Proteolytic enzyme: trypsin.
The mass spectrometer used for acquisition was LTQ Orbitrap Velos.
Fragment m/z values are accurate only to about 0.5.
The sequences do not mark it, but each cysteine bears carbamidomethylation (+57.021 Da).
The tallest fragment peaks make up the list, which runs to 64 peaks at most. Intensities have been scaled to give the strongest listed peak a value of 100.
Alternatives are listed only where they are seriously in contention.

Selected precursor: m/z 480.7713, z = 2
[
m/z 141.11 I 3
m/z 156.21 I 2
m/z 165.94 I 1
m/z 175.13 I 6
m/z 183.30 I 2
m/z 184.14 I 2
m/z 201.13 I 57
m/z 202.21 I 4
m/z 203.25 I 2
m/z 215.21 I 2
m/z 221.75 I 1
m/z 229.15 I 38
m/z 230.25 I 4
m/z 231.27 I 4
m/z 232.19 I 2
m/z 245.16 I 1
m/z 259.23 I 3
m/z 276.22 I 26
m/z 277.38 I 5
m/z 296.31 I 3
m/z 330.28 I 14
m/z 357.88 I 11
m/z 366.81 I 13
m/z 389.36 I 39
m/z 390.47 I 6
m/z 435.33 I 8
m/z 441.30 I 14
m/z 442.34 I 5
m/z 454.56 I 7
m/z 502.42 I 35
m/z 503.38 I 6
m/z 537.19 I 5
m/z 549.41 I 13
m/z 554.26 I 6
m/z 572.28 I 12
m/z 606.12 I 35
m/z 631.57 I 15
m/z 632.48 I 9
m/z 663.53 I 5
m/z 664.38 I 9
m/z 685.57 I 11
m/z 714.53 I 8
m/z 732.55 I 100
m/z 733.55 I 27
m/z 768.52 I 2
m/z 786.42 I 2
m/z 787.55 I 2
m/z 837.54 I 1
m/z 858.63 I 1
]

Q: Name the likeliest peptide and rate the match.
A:
* DITELLTR	almost certain

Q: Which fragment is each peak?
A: y(1) = 175.13, y(2) = 276.22, y(3) = 389.36, y(4) = 502.42, y(5) = 631.57, y(6) = 732.55, y(6) 2+ = 366.81, b(2) = 229.15, b(3) = 330.28, b(5) = 572.28, b(6) = 685.57, b(7) = 786.42, y(2)-NH3 = 259.23, y(6)-H2O = 714.53, y(6)-H2O 2+ = 357.88, b(4)-H2O = 441.30, b(7)-H2O = 768.52, a(2) = 201.13, y(3) M+1 = 390.47, b(4)-H2O M+1 = 442.34, y(4) M+1 = 503.38, y(6) M+1 = 733.55

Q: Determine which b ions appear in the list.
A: b2, b3, b5, b6 and b7.

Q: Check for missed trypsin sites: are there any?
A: There are none.

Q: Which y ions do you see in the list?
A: y1, y2, y3, y4, y5 and y6.

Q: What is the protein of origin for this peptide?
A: Actin-related protein T2 (Actrt2, Q9D9L5), residues 188 to 195.